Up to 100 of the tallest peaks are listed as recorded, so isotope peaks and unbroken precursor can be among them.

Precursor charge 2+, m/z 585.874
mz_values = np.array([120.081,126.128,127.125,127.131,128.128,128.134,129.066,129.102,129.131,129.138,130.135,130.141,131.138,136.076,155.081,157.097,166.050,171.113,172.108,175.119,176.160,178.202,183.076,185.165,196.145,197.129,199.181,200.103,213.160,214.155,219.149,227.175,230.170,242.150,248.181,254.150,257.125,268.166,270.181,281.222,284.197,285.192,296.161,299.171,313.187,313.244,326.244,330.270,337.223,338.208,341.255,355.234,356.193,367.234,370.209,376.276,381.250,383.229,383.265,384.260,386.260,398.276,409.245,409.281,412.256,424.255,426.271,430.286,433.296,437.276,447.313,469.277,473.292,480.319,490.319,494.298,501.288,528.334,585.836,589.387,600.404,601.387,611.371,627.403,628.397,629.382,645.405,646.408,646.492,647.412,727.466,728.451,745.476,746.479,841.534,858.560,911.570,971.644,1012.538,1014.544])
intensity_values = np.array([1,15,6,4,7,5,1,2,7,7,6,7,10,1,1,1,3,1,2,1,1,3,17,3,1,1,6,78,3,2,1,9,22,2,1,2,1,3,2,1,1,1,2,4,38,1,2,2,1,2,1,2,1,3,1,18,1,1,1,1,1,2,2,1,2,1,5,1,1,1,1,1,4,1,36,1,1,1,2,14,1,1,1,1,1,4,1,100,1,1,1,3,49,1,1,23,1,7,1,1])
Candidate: AQILVGVNK[+229.1629], probability 99%
Modifications: a TMT 6/10/11-plex tag on K9; Molecular formula: C50[13C]4H96N13[15N]O14; Explained intensity: 90%; Bonds covered: 7 of 8; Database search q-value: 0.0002; Protein: Cholinesterase (Bche, Q03311); Residues whose order the peaks leave open: A1-Q2
Fragment assignments: reporter ion (126.128), reporter ion (127.125), reporter ion (127.131), reporter ion (128.128), reporter ion (128.134), int(VG-CO) (129.102), reporter ion (129.131), reporter ion (129.138), reporter ion (130.135), reporter ion (130.141), reporter ion (131.138), int(VG) (157.097), a2 (172.108), b2-NH3 (183.076), int(LV-CO) (185.165), int(IL-CO) (199.181), b2 (200.103), int(LV) (213.160), int(QI-CO) (214.155), int(IL) (227.175), whole tag (230.170), int(QI) (242.150), int(LVG) (270.181), a3 (285.192), b3-NH3 (296.161), b3 (313.187), int(ILV) (326.244), int(QIL) (355.234), int(VGVN) (370.209), y1 (376.276), int(ILVG) (383.265), a4 (398.276), b4-NH3 (409.245), b4 (426.271), y2-NH3 (473.292), y2 (490.319), y3 (589.387), y4-H2O (628.397), y4-NH3 (629.382), y4 (646.408), y4 M+1 (647.412), y5-NH3 (728.451), y5 (745.476), y5 M+1 (746.479), y6-NH3 (841.534), y6 (858.560), y7 (971.644)

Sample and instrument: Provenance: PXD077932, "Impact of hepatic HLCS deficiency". Organism(s): Mus musculus. The proteins underwent trypsin digestion. The instrument in this experiment was Orbitrap Fusion Lumos; ions were fragmented by HCD.